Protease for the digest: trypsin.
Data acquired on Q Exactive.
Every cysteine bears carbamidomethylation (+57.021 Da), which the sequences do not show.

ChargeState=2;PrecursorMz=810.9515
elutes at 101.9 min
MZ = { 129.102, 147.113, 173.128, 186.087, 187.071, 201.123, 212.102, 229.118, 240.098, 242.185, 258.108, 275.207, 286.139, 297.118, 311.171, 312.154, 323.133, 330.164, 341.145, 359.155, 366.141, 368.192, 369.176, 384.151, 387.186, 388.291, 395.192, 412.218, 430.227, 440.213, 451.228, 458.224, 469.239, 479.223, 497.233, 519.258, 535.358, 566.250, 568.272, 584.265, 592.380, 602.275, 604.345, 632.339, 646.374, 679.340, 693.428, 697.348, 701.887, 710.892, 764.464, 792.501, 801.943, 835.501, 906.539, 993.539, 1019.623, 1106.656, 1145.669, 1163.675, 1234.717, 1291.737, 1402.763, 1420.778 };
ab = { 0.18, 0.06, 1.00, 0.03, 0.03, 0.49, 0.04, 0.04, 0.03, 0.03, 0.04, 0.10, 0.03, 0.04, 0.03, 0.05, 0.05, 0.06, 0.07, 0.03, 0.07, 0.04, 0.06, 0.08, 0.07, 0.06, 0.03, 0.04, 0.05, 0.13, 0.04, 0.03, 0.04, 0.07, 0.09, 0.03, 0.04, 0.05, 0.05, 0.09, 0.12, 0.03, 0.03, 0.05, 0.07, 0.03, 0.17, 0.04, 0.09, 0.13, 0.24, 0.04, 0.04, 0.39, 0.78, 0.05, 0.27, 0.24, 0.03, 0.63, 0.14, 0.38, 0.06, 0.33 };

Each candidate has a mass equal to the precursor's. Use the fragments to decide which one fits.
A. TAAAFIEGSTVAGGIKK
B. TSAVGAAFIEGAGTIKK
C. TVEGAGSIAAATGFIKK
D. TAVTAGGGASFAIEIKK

C (TVEGAGSIAAATGFIKK).

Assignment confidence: very strong
Peak labels: y(1)-H2O at 129.10, y(1) at 147.11, a(2) at 173.13, int GAG at 186.09, int EG at 187.07, b(2) at 201.12, int VE at 229.12, int EGA-H2O at 240.10, int IK at 242.19, int EGA at 258.11, y(2) at 275.21, int VEG at 286.14, b(3)-H2O at 312.15, b(3) at 330.16, b(4)-H2O at 369.18, b(4) at 387.19, y(3) at 388.29, a(5) at 430.23, b(5)-H2O at 440.21, b(5) at 458.22, b(6)-H2O at 497.23, y(4) at 535.36, b(7)-H2O at 584.27, y(5) at 592.38, b(7) at 602.28, y(14)++ at 646.37, y(6) at 693.43, b(8)-H2O at 697.35, y(15)-H2O++ at 701.89, y(15)++ at 710.89, y(7) at 764.46, prec-H2O++ at 801.94, y(8) at 835.50, y(9) at 906.54, y(10) at 1019.62, y(11) at 1106.66, y(12)-H2O at 1145.67, y(12) at 1163.68, y(13) at 1234.72, y(14) at 1291.74, y(15)-H2O at 1402.76, y(15) at 1420.78